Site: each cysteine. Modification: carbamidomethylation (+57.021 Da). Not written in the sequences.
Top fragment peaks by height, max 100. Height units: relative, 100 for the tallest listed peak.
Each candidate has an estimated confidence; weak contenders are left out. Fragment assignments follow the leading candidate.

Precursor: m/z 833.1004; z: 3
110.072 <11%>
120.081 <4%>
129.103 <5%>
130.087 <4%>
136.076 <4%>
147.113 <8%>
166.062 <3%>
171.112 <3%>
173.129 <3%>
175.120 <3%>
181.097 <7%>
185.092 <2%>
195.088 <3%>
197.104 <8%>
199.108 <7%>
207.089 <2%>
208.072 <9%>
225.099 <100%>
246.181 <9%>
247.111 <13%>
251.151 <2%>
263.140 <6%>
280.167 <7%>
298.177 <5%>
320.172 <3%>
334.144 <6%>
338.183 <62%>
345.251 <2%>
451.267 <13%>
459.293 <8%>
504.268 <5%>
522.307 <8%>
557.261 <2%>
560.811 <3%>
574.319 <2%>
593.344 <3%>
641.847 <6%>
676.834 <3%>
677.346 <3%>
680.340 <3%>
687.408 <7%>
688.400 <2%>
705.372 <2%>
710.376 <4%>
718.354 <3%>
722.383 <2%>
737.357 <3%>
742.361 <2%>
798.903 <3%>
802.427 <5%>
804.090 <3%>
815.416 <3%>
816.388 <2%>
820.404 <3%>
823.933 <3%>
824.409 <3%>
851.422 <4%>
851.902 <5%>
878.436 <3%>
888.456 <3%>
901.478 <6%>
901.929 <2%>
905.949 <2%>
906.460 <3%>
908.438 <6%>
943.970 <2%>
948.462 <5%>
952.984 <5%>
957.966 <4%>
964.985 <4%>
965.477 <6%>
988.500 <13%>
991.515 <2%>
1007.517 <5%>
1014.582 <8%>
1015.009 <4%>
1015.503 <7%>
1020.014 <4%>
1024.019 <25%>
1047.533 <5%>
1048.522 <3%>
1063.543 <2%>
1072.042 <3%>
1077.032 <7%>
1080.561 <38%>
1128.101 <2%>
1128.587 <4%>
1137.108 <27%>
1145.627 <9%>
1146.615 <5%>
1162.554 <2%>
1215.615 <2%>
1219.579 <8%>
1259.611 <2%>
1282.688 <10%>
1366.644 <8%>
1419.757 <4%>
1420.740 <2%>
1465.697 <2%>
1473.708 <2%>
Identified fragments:
ion	m/z
immonium H	110.072
y1-H2O	129.103
y1-NH3	130.087
y1	147.113
y3^2	173.129
a2	197.104
b2-H2O	207.089
b2	225.099
y2	246.181
internal-HI	251.151
b3-H2O	320.172
b3	338.183
y3	345.251
b4	451.267
y4	459.293
b5	522.307
y5	574.319
b6	593.344
y11^2	641.847
b12^2	676.834
y6	687.408
y12^2	710.376
b7	722.383
b13^2	742.361
b14^2	798.903
y7	802.427
y21^3	804.090
y14-NH3^2	815.416
y14^2	823.933
b8	851.422
y15^2	888.456
b16^2	905.949
y16-H2O^2	943.970
y16^2	952.984
b9	965.477
y17^2	988.500
y9	1014.582
y18-H2O^2	1015.009
y18-NH3^2	1015.503
b18^2	1020.014
y18^2	1024.019
y19-NH3^2	1072.042
b19^2	1077.032
y19^2	1080.561
y20-H2O^2	1128.101
y10-NH3	1128.587
y20^2	1137.108
y10	1145.627
b11	1215.615
y11	1282.688
y12	1419.757
b13-H2O	1465.697
ID: SHIIAAEENLHHMIVDLDNVVK [very high]
Molecular formula: C109H177N31O34S
Bond coverage: 21 of 21

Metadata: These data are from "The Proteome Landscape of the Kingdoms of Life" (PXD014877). Conditions of this sample: organism: Gallus gallus; fraction: high-pH fraction 7. Digest: trypsin. These are HCD spectra acquired on Q Exactive.